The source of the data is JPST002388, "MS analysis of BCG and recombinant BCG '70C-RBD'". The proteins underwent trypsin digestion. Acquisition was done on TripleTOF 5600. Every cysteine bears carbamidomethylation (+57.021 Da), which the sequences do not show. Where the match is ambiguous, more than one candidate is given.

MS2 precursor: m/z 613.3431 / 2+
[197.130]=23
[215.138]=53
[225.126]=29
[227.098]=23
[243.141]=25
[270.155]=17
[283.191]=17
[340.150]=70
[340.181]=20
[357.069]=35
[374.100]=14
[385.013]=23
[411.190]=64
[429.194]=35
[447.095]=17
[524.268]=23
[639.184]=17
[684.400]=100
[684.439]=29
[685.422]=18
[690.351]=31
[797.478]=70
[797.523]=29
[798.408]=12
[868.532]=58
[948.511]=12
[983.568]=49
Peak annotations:
215.138: a2
225.126: b2-H2O
340.150: b3-H2O
411.190: b4-H2O
429.194: b4
524.268: b5-H2O
684.400: y6
797.478: y7
868.532: y8
983.568: y9
Call: ELDALAPELVR [0.90]
Theoretical neutral mass: 1224.6714 Da
Error: +0.2 ppm
Share of listed intensity explained: 60%
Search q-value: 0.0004
Observed mass: 1224.672 Da
Stretches of unproven order: E1-L2, A6-R11